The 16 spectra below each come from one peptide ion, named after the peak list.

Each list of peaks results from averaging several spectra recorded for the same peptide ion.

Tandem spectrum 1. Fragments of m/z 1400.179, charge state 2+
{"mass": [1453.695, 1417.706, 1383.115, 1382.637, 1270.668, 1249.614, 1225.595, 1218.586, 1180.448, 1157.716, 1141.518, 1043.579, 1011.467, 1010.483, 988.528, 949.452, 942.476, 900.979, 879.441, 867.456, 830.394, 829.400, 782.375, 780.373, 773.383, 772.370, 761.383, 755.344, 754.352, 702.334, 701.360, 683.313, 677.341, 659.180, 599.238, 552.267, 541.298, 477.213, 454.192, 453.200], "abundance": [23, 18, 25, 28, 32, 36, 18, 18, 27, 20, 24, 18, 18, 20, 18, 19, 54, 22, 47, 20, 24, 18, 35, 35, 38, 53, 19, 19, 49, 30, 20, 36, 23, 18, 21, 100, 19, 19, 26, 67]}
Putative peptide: SVDSAQLAGLFEQAGSVEMVEVVYDR (0.99)
Fragment annotation:
m/z 453.200: y3
m/z 552.267: y4
m/z 683.313: b7-H2O
m/z 701.360: b7
m/z 754.352: b8-H2O
m/z 755.344: b8-NH3
m/z 772.370: b8
m/z 773.383: b8 13C
m/z 780.373: y6
m/z 782.375: y14-H2O 2+
m/z 829.400: b9
m/z 879.441: y7
m/z 942.476: b10
m/z 1010.483: y8
m/z 1218.586: b12
m/z 1249.614: y23 2+
m/z 1382.637: y12
m/z 1417.706: b14
m/z 1453.695: y13

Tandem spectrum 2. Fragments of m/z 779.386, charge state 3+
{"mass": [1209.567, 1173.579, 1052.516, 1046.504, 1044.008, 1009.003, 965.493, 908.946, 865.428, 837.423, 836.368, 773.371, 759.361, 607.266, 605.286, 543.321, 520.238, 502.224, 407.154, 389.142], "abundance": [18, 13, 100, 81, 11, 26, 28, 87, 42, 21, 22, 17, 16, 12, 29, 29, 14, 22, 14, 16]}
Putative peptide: TMSSLSGIGSELNDESGKPIWK (0.90)
Fragment annotation:
m/z 389.142: b4-H2O
m/z 407.154: b4
m/z 502.224: b5-H2O
m/z 520.238: b5
m/z 543.321: y4
m/z 607.266: b6
m/z 759.361: b8-H2O
m/z 773.371: parent-H2O 3+
m/z 865.428: y16 2+
m/z 908.946: y17 2+
m/z 965.493: y18 2+
m/z 1009.003: y19 2+
m/z 1044.008: y20-NH3 2+
m/z 1052.516: y20 2+
m/z 1173.579: y10

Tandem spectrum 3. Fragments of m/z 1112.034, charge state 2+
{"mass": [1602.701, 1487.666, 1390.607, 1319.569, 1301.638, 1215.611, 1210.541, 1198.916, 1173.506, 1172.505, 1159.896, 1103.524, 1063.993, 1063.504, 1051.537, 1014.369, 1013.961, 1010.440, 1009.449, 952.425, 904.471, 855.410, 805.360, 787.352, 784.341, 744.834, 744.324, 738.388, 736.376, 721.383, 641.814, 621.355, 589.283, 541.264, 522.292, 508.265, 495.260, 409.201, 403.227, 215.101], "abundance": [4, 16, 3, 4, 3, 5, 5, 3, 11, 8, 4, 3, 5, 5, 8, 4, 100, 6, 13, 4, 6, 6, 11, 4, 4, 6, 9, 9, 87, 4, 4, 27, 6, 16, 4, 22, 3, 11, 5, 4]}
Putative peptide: PVPDVLDPAFYGFSEADLDR (0.99)
Fragment annotation:
m/z 215.101: internal DV
m/z 403.227: y3
m/z 409.201: b4
m/z 508.265: b5
m/z 589.283: y5
m/z 621.355: b6
m/z 736.376: b7
m/z 744.324: y13 2+
m/z 744.834: y13 2+ 13C
m/z 787.352: y7-H2O
m/z 805.360: y7
m/z 904.471: b9
m/z 952.425: y8
m/z 1009.449: y9
m/z 1010.440: y9 13C
m/z 1013.961: y18 2+
m/z 1051.537: b10
m/z 1063.504: y19 2+
m/z 1063.993: y19 2+ 13C
m/z 1103.524: parent-NH3 2+
m/z 1172.505: y10
m/z 1173.506: y10 13C
m/z 1319.569: y11
m/z 1390.607: y12
m/z 1487.666: y13
m/z 1602.701: y14

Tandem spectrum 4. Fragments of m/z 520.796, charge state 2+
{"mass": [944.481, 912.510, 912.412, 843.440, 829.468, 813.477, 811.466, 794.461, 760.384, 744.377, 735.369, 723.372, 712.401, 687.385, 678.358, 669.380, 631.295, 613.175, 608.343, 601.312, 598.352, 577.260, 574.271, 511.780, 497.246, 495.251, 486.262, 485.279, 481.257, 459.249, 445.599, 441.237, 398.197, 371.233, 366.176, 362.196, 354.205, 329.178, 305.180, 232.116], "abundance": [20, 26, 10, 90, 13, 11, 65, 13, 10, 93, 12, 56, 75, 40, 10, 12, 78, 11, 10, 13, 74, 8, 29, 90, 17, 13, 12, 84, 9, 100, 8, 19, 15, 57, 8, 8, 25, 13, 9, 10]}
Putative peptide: QTVNLNPVR (0.99)
Fragment annotation:
m/z 329.178: b3
m/z 354.205: y3-NH3
m/z 371.233: y3
m/z 441.237: internal VNLN
m/z 485.279: y4
m/z 511.780: parent-H2O 2+
m/z 598.352: y5
m/z 712.401: y6
m/z 811.466: y7
m/z 912.510: y8

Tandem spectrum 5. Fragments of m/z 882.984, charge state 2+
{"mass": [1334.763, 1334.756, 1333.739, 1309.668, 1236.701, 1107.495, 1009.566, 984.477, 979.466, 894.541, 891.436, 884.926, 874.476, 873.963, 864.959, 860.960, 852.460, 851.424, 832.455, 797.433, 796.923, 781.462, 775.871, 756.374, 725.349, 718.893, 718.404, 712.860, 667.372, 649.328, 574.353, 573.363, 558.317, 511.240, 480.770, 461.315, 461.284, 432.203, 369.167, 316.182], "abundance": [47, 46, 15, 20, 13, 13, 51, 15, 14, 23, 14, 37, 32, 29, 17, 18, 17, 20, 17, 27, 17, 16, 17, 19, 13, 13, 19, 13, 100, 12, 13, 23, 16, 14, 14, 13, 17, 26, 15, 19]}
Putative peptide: TAGTTPQVDLAHLLATR (0.99)
Fragment annotation:
m/z 432.203: b5
m/z 511.240: b6-H2O
m/z 573.363: y5
m/z 667.372: y12 2+
m/z 756.374: b8
m/z 781.462: y7
m/z 796.923: y15 2+
m/z 797.433: y15 2+ 13C
m/z 832.455: y16 2+
m/z 873.963: parent-H2O 2+
m/z 874.476: parent-NH3 2+
m/z 894.541: y8
m/z 984.477: b10
m/z 1009.566: y9
m/z 1236.701: y11
m/z 1333.739: y12

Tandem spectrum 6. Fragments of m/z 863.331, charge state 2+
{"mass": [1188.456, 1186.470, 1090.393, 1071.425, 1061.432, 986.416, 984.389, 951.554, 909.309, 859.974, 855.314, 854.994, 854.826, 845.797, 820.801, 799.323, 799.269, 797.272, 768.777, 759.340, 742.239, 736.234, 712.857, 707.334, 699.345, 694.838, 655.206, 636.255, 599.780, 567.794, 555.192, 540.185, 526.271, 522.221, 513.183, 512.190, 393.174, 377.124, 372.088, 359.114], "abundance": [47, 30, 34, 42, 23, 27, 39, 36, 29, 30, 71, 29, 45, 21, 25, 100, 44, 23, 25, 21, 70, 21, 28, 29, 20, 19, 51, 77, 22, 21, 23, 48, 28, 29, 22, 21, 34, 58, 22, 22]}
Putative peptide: SSSDYDSGQYNEDMK (0.99)
Fragment annotation:
m/z 359.114: b4-H2O
m/z 377.124: b4
m/z 393.174: y3
m/z 512.190: a5
m/z 522.221: y4
m/z 540.185: b5
m/z 636.255: y5
m/z 655.206: b6
m/z 742.239: b7
m/z 799.269: b8
m/z 799.323: y6
m/z 909.309: b9-H2O
m/z 984.389: y8
m/z 1071.425: y9
m/z 1090.393: b10
m/z 1186.470: y10

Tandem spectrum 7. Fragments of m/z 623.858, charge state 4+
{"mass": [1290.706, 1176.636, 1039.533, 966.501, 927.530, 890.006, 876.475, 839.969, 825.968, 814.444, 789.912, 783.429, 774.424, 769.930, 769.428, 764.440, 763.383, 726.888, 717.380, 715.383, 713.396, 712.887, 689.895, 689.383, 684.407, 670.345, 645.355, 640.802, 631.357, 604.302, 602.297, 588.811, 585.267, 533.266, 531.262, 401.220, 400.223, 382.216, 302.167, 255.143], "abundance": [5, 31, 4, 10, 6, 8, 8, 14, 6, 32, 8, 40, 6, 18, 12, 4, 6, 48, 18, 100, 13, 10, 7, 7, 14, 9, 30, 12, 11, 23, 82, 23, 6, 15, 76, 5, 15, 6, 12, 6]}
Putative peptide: STILGKYHYILYIIVLAMQPR (0.99)
Fragment annotation:
m/z 255.143: y2-NH3
m/z 302.167: b3
m/z 382.216: b7 2+
m/z 400.223: y3
m/z 401.220: y3 13C
m/z 531.262: y4
m/z 585.267: y5-NH3
m/z 588.811: b10 2+
m/z 602.297: y5
m/z 645.355: b11 2+
m/z 715.383: y6
m/z 726.888: b12 2+
m/z 774.424: b13-H2O 2+
m/z 783.429: b13 2+
m/z 814.444: y7
m/z 839.969: b14 2+
m/z 927.530: y8
m/z 1176.636: b10

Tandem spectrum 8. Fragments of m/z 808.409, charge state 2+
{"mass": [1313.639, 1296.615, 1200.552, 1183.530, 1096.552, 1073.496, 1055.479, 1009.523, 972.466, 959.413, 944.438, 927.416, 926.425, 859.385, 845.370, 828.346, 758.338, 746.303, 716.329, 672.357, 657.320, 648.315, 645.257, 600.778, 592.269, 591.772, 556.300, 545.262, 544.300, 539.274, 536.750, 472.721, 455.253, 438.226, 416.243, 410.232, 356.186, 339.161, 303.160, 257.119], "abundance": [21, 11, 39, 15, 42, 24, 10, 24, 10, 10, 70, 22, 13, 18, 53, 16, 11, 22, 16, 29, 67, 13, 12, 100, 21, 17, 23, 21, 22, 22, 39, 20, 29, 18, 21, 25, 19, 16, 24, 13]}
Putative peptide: QINVTC[Carbamidomethyl]EVQQLLGN (0.99)
Fragment annotation:
m/z 257.119: internal QQ
m/z 303.160: y3
m/z 339.161: b3-NH3
m/z 356.186: b3
m/z 416.243: y4
m/z 438.226: b4-NH3
m/z 455.253: b4
m/z 539.274: b5-NH3
m/z 544.300: y5
m/z 556.300: b5
m/z 672.357: y6
m/z 716.329: b6
m/z 828.346: b7-NH3
m/z 845.370: b7
m/z 926.425: b8-H2O
m/z 927.416: b8-NH3
m/z 944.438: b8
m/z 1055.479: b9-NH3
m/z 1183.530: b10-NH3
m/z 1200.552: b10
m/z 1296.615: b11-NH3
m/z 1313.639: b11

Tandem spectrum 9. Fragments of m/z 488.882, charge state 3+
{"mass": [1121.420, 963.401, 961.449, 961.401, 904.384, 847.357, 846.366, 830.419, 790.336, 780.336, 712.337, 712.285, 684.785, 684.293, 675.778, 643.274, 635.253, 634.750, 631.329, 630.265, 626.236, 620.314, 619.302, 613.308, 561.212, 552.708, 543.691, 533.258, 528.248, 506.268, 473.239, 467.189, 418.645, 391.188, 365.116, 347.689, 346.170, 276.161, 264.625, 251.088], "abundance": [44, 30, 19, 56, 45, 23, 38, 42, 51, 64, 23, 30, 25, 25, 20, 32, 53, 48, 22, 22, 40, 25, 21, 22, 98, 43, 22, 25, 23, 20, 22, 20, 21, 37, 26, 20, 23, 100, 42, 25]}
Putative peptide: PVFC[Carbamidomethyl]GNFDHDTR (0.99)
Fragment annotation:
m/z 264.625: y4 2+
m/z 276.161: y2
m/z 391.188: y3
m/z 528.248: y4
m/z 552.708: y9-NH3 2+
m/z 561.212: y9 2+
m/z 626.236: y5-NH3
m/z 634.750: y10 2+
m/z 635.253: y10 2+ 13C
m/z 643.274: y5
m/z 675.778: y11-NH3 2+
m/z 684.293: y11 2+
m/z 684.785: y11 2+ 13C
m/z 790.336: y6
m/z 904.384: y7
m/z 961.401: y8
m/z 1121.420: y9

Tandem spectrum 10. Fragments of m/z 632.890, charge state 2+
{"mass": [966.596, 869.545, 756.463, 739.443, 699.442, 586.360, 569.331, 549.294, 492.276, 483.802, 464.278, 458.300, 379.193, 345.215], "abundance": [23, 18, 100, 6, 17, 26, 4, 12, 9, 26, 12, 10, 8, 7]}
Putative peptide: QGLPIGLQLIGR (0.99)
Fragment annotation:
m/z 379.193: b4-NH3
m/z 458.300: y4
m/z 483.802: y9 2+
m/z 492.276: b5-NH3
m/z 549.294: b6-NH3
m/z 569.331: y5-NH3
m/z 586.360: y5
m/z 699.442: y6
m/z 739.443: y7-NH3
m/z 756.463: y7
m/z 869.545: y8
m/z 966.596: y9

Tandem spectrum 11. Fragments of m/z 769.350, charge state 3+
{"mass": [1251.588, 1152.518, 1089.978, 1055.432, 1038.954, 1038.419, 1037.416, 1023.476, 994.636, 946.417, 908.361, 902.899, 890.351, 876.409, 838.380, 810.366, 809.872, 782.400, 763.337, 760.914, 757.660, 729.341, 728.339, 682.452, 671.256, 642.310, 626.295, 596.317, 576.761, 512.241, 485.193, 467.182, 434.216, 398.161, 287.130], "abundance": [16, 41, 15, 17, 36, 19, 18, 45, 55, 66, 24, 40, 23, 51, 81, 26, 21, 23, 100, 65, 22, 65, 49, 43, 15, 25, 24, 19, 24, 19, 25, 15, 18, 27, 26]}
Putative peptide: QTGQSEGYGFVEFFSHASAEK (0.99)
Fragment annotation:
m/z 287.130: b3
m/z 398.161: b4-NH3
m/z 434.216: y4
m/z 485.193: b5-NH3
m/z 512.241: y9 2+
m/z 576.761: y10 2+
m/z 626.295: y11 2+
m/z 642.310: y6
m/z 671.256: b7-NH3
m/z 728.339: y13 2+
m/z 729.341: y7
m/z 763.337: parent-H2O 3+
m/z 809.872: y14 2+
m/z 810.366: y14 2+ 13C
m/z 838.380: y15 2+
m/z 876.409: y8
m/z 890.351: b9-H2O
m/z 902.899: y16 2+
m/z 908.361: b9
m/z 946.417: y17 2+
m/z 1023.476: y9
m/z 1037.416: b10-H2O
m/z 1038.419: b10-H2O 13C
m/z 1038.954: y19 2+
m/z 1055.432: b10
m/z 1152.518: y10
m/z 1251.588: y11

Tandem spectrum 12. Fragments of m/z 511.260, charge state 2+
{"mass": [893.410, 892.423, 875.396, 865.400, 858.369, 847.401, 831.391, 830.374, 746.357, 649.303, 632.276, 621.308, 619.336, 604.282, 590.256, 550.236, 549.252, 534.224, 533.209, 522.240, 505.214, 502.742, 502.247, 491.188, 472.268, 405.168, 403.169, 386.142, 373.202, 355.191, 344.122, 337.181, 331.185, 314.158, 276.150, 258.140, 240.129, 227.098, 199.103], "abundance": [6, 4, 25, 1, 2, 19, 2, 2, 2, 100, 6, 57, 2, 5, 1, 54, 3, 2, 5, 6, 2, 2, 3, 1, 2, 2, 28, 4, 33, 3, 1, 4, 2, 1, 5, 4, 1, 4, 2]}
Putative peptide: RMDFVPEK (0.99)
Fragment annotation:
m/z 199.103: internal PE-CO
m/z 227.098: internal PE
m/z 258.140: y2-H2O
m/z 276.150: y2
m/z 355.191: y3-H2O
m/z 373.202: y3
m/z 386.142: b3-NH3
m/z 403.169: b3
m/z 472.268: y4
m/z 502.247: parent-H2O 2+
m/z 502.742: parent-NH3 2+
m/z 522.240: a4
m/z 533.209: b4-NH3
m/z 550.236: b4
m/z 619.336: y5
m/z 621.308: a5
m/z 632.276: b5-NH3
m/z 649.303: b5
m/z 746.357: b6
m/z 847.401: a7
m/z 858.369: b7-NH3
m/z 865.400: y7
m/z 875.396: b7

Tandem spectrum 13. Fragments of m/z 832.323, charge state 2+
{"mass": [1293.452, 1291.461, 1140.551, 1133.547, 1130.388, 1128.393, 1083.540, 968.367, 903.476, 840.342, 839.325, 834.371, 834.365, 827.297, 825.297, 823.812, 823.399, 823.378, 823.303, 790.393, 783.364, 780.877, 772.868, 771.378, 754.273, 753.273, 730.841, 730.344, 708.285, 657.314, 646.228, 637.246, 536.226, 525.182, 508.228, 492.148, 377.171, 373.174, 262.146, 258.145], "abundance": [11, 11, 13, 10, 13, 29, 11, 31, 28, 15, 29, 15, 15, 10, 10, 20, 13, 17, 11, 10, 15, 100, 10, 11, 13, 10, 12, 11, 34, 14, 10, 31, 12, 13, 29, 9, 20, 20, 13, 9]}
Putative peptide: SAVDYC[Carbamidomethyl]EMAEMDSR (0.99)
Fragment annotation:
m/z 258.145: b3
m/z 262.146: y2
m/z 373.174: b4
m/z 377.171: y3
m/z 492.148: internal C[Carbamidomethyl]EMA
m/z 508.228: a5
m/z 536.226: b5
m/z 637.246: y5
m/z 646.228: y10 2+
m/z 708.285: y6
m/z 753.273: y12 2+
m/z 823.303: parent-H2O 2+
m/z 823.812: parent-NH3 2+
m/z 825.297: b7
m/z 839.325: y7
m/z 840.342: y7 13C
m/z 968.367: y8
m/z 1128.393: y9
m/z 1291.461: y10

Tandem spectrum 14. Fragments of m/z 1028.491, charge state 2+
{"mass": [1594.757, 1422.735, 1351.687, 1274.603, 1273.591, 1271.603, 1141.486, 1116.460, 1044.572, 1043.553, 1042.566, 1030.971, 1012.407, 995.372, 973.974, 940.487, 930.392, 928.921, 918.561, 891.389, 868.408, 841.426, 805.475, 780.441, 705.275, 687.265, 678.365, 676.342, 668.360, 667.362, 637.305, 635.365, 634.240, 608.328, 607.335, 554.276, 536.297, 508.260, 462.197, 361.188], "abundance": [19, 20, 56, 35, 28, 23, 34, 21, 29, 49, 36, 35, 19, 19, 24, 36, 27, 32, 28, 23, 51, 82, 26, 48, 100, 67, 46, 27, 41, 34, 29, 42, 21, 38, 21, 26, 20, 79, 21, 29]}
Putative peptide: SLC[Carbamidomethyl]TGDAPQWVYAVFWR (0.99)
Fragment annotation:
m/z 361.188: y2
m/z 462.197: b4
m/z 508.260: y3
m/z 607.335: y4
m/z 634.240: b6
m/z 676.342: y10 2+
m/z 678.365: y5
m/z 687.265: b7-H2O
m/z 705.275: b7
m/z 841.426: y6
m/z 930.392: b9
m/z 940.487: y7
m/z 1116.460: b10
m/z 1351.687: y10
m/z 1422.735: y11
m/z 1594.757: y13

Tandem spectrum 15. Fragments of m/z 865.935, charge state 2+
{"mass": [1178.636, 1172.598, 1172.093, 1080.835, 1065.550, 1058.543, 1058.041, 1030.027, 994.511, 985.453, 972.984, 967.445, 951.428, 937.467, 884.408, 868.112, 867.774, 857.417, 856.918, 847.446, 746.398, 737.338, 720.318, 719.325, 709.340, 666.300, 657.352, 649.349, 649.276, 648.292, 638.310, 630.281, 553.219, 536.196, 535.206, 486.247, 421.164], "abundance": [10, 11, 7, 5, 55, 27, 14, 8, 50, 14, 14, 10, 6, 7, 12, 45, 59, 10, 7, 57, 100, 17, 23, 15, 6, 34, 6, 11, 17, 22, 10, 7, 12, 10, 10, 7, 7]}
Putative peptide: SYSTNLAFTPPEYLK (0.90)
Fragment annotation:
m/z 421.164: b4-H2O
m/z 535.206: b5-H2O
m/z 536.196: b5-NH3
m/z 553.219: b5
m/z 638.310: a6
m/z 648.292: b6-H2O
m/z 649.276: b6-NH3
m/z 649.349: y5
m/z 666.300: b6
m/z 709.340: a7
m/z 719.325: b7-H2O
m/z 720.318: b7-NH3
m/z 737.338: b7
m/z 746.398: y6
m/z 847.446: y7
m/z 856.918: parent-H2O 2+
m/z 857.417: parent-NH3 2+
m/z 884.408: b8
m/z 967.445: b9-H2O
m/z 985.453: b9
m/z 994.511: y8
m/z 1065.550: y9
m/z 1178.636: y10

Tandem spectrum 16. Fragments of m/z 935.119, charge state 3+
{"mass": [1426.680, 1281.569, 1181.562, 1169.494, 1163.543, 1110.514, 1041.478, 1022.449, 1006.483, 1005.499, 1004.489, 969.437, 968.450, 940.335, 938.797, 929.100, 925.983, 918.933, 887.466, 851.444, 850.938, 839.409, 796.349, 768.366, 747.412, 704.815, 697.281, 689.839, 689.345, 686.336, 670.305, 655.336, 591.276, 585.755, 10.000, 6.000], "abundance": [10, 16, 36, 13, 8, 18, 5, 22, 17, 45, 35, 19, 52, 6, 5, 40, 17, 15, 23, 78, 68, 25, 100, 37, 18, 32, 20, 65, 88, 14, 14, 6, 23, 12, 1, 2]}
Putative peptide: SAAASGDHVPEFIGSPVAAAEAHSNWPK (0.90)
Fragment annotation:
m/z 591.276: y11 2+
m/z 670.305: b14 2+
m/z 689.345: y13 2+
m/z 689.839: y13 2+ 13C
m/z 697.281: b8
m/z 704.815: b15-H2O 2+
m/z 768.366: y6
m/z 796.349: b9
m/z 839.409: y7
m/z 929.100: parent-H2O 3+
m/z 968.450: y8
m/z 969.437: y8 13C
m/z 1004.489: y19 2+
m/z 1022.449: b11
m/z 1110.514: y10
m/z 1163.543: y11-H2O
m/z 1169.494: b12
m/z 1181.562: y11
m/z 1426.680: b15

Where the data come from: The sample material stems from Zea mays. Precursor fragmentation: CID.